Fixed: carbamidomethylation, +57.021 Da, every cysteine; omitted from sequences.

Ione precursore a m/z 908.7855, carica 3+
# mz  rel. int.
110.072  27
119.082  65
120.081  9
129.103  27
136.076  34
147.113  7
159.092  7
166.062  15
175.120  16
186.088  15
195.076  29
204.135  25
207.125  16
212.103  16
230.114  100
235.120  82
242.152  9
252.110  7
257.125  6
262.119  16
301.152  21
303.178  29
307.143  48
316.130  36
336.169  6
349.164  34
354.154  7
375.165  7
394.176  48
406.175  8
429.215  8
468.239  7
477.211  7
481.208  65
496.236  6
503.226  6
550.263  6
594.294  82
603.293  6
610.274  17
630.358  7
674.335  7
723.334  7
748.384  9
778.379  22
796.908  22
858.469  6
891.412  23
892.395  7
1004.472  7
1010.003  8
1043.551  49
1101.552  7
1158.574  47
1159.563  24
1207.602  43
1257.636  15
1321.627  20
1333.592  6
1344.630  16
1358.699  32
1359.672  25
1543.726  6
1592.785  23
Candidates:
  TQAGYNAAVAANPHTVN(deam)GENIVVEQR | 90%
PTMs: deamidation on N17
Chemical formula: C115H182N36O41
Calculated monoisotopic mass: 2723.3263 Da
Bond coverage: 12 of 25
Protein: NTF2 and RRM domain-containing protein (NCU07574, Q7S118)
Species: Neurospora crassa
Assignments: {"110.072": "Imm-H", "136.076": "Imm-Y", "175.120": "y(1)+", "212.103": "b(2)-H2O+", "230.114": "b(2)+", "242.152": "int(AAV)", "257.125": "int(QAG)", "301.152": "b(3)+", "303.178": "y(2)+", "336.169": "int(PHT)", "349.164": "int(NPH)", "406.175": "int(AGYN)", "503.226": "b(5)-H2O+", "550.263": "int(PHTVN(deam))", "630.358": "y(5)+", "748.384": "y(13)++", "796.908": "y(14)++", "1010.003": "y(19)++", "1043.551": "y(9)+", "1158.574": "y(10)+", "1257.636": "y(11)+", "1358.699": "y(12)+", "1592.785": "y(14)+"}

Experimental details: The sample originates from Neurospora crassa. Conditions of this sample: strain: FGSC 2489; genotype: wild type; medium: Vogel's salts, pre-grown on 2% sucrose; treatment: D-xylose; dose: 2 mM; time: 2 minute. The proteins underwent trypsin digestion. The mass spectrometer was Q Exactive.